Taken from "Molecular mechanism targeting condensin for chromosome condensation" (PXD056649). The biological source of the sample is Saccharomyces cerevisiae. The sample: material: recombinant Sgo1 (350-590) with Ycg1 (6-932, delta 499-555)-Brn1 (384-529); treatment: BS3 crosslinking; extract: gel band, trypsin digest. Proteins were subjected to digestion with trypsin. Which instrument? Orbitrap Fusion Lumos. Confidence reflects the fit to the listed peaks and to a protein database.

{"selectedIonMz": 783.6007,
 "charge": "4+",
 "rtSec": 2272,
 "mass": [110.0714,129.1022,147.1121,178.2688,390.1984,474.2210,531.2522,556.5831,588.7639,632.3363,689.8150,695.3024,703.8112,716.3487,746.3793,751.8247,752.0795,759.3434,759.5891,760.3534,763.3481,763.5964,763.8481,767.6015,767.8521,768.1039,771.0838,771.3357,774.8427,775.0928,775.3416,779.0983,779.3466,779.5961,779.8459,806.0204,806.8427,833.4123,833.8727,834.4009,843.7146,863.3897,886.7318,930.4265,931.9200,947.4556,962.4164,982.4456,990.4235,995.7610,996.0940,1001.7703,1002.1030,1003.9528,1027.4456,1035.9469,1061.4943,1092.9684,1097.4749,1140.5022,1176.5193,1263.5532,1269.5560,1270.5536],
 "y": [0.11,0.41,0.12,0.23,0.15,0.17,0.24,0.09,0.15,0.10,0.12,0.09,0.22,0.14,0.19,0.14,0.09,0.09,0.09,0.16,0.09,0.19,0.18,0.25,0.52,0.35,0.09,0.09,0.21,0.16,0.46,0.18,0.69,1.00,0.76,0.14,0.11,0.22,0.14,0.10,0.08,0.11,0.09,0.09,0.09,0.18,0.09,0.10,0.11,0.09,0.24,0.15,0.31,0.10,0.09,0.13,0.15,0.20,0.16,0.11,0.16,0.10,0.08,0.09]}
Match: KTEDEIHEDTAHLM(+15.99)TTSN(+0.98)NNSNNKNEK (98%)
Mods: oxidation on M14 and deamidation on N18
Elemental formula: C124H199N39O54S
Monoisotopic mass: 3130.3745 Da
Precursor error: -0.3 ppm
Intensity explained: 78%
Backbone bonds with an ion: 19 of 26
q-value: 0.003
Taxon: Saccharomyces cerevisiae
Measured neutral mass: 3130.374 Da
What each peak is: y1 (147.11); y3 (390.20); y5 (632.34); y6 (746.38); y7 (833.41); y8 (947.46); y9 (1061.49); y9(2+) (531.25); y10 (1176.52); y10(2+) (588.76); y11 (1263.55); y14(2+) (806.84); y15(2+) (863.39); y16(2+) (931.92); y21(3+) (806.02); y22(3+) (843.71); y23(3+) (886.73); y26(3+) (1001.77); b4 (474.22); b6 (716.35); b8 (982.45); b9 (1097.47); b11 (1269.56); b12(2+) (703.81); b13(2+) (760.35); b14(2+) (833.87); b18(2+) (1035.95); b19(2+) (1092.97); b26(3+) (995.76); y1-18 (129.10); y8-17 (930.43); y14-64(2+) (774.84); b12-17(2+) (695.30); b18-17(2+) (1027.45); prec-64(4+) (767.60); prec-18(4+) (779.10); prec-17(4+) (779.35); H immonium (110.07); prec-64(4+) 13C (767.85); prec-64(4+) 13C2 (768.10); prec-17(4+) 13C (779.60); prec-17(4+) 13C2 (779.85); b26(3+) 13C (996.09); y26(3+) 13C (1002.10); b11 13C (1270.55)